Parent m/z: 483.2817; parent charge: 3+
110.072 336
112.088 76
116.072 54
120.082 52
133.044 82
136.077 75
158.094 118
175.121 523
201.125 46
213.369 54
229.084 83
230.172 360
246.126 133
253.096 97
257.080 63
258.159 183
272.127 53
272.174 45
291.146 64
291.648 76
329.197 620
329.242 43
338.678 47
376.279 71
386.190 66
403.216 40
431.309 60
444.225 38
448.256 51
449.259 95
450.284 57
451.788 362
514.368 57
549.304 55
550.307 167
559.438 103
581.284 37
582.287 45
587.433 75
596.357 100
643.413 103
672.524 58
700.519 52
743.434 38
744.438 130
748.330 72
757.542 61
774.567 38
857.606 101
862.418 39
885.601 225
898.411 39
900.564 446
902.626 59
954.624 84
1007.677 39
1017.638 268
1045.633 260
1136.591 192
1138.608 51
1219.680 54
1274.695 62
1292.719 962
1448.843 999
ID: (tmt)-K(tmt)IGQC(cam)PMR
Posterior probability: 0.98
Mods: a TMT 6/10/11-plex tag on the N-terminus, a TMT 6/10/11-plex tag on K1 and carbamidomethylation on C5
Chemical formula: C56[13C]8H112N16[15N]2O15S2
Calculated monoisotopic mass: 1446.8205 Da
Mass error: +1.9 ppm
Share of listed intensity explained: 28%
Bond coverage: 6 of 7
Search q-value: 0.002
Source protein: Lambda-crystallin homolog (CRYL1, Q9Y2S2)
Location: 178-185
Organism: Homo sapiens
Residues whose order the peaks leave open: P6-M7
Ion assignments: 175.121 y1, 403.216 y3, 748.330 y6, 587.433 b1, 700.519 b2, 757.542 b3, 885.601 b4, 1045.633 b5, 158.094 y1-NH3, 386.190 y3-NH3, 559.438 a1, 672.524 a2, 857.606 a4, 1017.638 a5, 112.088 imm. R-NH3, 133.044 imm. C(cam), 230.172 intact tag

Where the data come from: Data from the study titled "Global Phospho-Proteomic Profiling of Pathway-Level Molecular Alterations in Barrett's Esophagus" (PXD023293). Sample source (organism): Homo sapiens. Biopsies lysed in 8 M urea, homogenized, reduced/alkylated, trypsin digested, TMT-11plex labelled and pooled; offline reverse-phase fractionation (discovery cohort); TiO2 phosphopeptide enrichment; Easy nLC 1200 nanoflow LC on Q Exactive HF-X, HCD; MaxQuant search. The sample: material: esophageal biopsy; multiplexed: Barrett's esophagus, paired adjacent normal and non-Barrett's control biopsies. The enzyme used for digestion was trypsin. The mass spectrometer was Q Exactive HF-X. Note that fragments of known charge are reported as if singly charged.